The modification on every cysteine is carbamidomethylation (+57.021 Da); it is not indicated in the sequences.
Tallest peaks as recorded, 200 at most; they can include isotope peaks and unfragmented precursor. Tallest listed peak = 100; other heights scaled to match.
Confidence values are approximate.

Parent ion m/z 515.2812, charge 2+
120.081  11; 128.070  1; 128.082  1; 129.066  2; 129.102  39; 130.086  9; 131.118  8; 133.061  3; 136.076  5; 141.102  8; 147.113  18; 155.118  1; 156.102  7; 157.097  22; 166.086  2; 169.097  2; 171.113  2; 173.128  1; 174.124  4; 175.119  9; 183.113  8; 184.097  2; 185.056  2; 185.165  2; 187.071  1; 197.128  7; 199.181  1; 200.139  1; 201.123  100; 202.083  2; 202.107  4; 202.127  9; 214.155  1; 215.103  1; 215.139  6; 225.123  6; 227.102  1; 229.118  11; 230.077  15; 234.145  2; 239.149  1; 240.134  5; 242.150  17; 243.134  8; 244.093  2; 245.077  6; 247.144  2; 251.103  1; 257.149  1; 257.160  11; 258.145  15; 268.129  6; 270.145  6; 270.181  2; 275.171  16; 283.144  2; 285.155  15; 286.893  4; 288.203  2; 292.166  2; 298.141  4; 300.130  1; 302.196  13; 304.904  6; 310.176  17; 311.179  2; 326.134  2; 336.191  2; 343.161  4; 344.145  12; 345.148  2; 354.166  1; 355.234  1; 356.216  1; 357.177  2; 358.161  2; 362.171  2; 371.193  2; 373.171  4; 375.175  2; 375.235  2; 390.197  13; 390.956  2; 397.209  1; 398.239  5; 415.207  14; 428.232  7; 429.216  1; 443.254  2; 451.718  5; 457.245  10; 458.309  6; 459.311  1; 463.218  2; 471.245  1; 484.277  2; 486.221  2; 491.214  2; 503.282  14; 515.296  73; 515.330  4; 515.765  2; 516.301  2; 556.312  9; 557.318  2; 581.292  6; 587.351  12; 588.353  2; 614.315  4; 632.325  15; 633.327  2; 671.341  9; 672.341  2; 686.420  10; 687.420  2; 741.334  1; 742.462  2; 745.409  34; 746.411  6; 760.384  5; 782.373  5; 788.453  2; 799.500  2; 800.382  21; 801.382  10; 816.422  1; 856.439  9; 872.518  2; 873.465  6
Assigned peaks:
  147.11 y1 +K
  275.17 y2 +Q
  390.20 y3 +D
  503.28 y4 +I
  632.33 y5 +E
  745.41 y6 +L
  873.47 y7 +Q
  157.10 b1 +[+43.0058]-L
  285.16 b2 +Q
  398.24 b3 +L
  130.09 y1-NH3
  258.15 y2-NH3
  373.17 y3-NH3
  614.32 y5-H2O
  856.44 y7-NH3
  428.23 y7-H2O 2+
  268.13 b2-NH3
  129.10 a1
  257.16 a2
  356.22 internal LEI
  357.18 internal IDQ
  358.16 internal EID
  371.19 internal QLE
  471.25 internal LEID
  484.28 internal QLEI
  486.22 internal EIDQ
  633.33 y5 13C
  746.41 y6 13C
Top hit: [+43.0058]-LQLEIDQK
ID confidence: probable, 90%
Runners-up: none found
Mods: carbamylation on the N-terminus; Formula: C44H76N12O16; Theoretical neutral mass: 1028.5502 Da; Intensity explained: 31%; Bonds covered: 7 of 7; Source protein: Nuclear migration protein nudC (NUDC, Q9Y266); Species: Homo sapiens; Observed mass: 1028.548 Da

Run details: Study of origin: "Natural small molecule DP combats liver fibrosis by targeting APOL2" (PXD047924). Source species: Homo sapiens. Experimental condition: strain: LX-2; material: hepatic stellate cells (live-cell labeling); comparison: 10 µM DP-PT probe versus no-probe control. Digested with trypsin. Instrument and fragmentation method: Q Exactive, HCD.